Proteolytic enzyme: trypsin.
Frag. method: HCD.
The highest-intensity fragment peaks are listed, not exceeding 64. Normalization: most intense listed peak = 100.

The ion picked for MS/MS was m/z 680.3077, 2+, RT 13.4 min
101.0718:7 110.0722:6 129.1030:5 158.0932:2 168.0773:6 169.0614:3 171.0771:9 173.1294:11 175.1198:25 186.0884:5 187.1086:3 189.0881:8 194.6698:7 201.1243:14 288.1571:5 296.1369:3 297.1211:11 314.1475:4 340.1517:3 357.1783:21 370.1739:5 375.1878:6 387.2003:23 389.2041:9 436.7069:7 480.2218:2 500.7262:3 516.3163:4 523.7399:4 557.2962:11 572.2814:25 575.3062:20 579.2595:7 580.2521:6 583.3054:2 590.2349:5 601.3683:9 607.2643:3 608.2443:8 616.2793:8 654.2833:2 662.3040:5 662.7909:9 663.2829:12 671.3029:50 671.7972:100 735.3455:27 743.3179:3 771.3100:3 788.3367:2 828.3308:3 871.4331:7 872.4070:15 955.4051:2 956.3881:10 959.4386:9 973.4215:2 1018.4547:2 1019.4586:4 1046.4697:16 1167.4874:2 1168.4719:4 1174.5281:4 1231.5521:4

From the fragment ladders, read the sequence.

Neutral mass 1358.601 Da (precursor m/z 680.3077, 2+).

y series, read from the C-terminus, beginning at water plus a proton (19.018):
y1 175.1198: +156.1020 = R
y3 387.2003: +212.0805 = tentatively D + P, order unknown
y5 572.2814: +185.0811 = tentatively A + N, or G + Q, order unknown
y6 735.3455: +163.0641 = Y
y7 872.4070: +137.0615 = H
y8 959.4386: +87.0316 = S
y9 1046.4697: +87.0311 = S
y10 1174.5281: +128.0584 = Q
y11 1231.5521: +57.0240 = G
From: last y ion; to: whole peptide (MH+); difference: 128.06 = Q

Reading from the N-terminal end, the b series starts at a proton (1.007):
b2 186.0884: +185.0811 = tentatively A + N, or G + Q, order unknown
b3 314.1475: +128.0591 = Q
b(n) 788.3367: +474.1892 = residues not identified by this step
b(n) 973.4215: +185.0848 = tentatively A + N, or G + Q, order unknown
Step from the last b ion to MH+ less water: 368.18 = residues not identified by this step

These steps get as far as QGQSSHY(185.0848 Da)(212.0805 Da)R, leaving the gaps open.

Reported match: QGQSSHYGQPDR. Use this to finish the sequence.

GQ weighs 185.080, for the gap of 185.0848.
PD weighs 212.080, for the gap of 212.0805.
Whole peptide: calculated 1358.596 Da, measured 1358.601.

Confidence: high, 99%
Peak labels:
101.07 → a1
110.07 → imm(H)
158.09 → a2
168.08 → b2-H2O
169.06 → b2-NH3
175.12 → y1
186.09 → b2
296.14 → b3-H2O
297.12 → b3-NH3
314.15 → b3
370.17 → y3-NH3
387.20 → y3
436.71 → y7++
480.22 → y8++
523.74 → y9++
572.28 → y5
579.26 → y10-NH3++
607.26 → b6-H2O
608.24 → b6-NH3
616.28 → y11++
671.30 → p-H2O++
671.80 → p-NH3++
735.35 → y6
771.31 → b7-NH3
788.34 → b7
828.33 → b8-NH3
872.41 → y7
955.41 → b9-H2O
956.39 → b9-NH3
959.44 → y8
973.42 → b9
1046.47 → y9
1167.49 → b11-H2O
1168.47 → b11-NH3
1174.53 → y10
1231.55 → y11